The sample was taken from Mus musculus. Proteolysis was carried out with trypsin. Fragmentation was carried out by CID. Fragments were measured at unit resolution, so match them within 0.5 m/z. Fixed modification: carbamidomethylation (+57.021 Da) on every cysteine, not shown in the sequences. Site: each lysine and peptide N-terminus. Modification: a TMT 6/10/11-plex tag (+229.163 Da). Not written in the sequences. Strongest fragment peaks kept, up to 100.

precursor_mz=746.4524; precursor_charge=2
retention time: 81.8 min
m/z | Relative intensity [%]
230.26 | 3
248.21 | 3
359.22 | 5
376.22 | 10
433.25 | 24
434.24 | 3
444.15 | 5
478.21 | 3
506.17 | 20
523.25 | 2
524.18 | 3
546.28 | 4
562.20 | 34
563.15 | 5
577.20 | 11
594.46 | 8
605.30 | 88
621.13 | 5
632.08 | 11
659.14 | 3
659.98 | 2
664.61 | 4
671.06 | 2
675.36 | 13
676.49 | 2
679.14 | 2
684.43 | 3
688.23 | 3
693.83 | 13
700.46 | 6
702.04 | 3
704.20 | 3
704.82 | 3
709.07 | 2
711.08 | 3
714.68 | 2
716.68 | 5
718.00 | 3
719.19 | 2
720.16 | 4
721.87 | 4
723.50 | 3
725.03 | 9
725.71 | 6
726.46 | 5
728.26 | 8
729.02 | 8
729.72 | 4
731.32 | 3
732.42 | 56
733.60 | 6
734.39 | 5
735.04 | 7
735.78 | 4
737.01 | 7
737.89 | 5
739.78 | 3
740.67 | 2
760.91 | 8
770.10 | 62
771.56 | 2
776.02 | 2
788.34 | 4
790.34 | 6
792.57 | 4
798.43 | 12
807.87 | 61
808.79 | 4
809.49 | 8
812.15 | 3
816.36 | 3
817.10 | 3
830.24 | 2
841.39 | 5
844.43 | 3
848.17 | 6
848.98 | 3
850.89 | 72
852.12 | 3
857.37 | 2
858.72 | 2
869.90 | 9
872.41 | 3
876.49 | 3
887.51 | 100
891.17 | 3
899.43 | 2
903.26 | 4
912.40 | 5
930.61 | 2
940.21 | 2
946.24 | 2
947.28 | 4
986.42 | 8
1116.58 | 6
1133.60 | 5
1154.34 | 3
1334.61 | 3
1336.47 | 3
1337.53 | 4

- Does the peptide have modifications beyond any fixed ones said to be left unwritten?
  None.

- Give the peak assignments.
  376.22 → y1 +K
546.28 → y3 +GI
887.51 → y6 +PPF
1133.60 → y8 +FV
506.17 → b2 +EF
605.30 → b3 +V
675.36 → y4-18
684.43 → b4-18
478.21 → a2
577.20 → a3
676.49 → y4-18 M+1

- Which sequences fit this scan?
  EFVPPFGIK
ID confidence: firm, 98%
Alternatives: -

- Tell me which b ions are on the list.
  b2 and b3.

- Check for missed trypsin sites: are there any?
  No missed cleavages.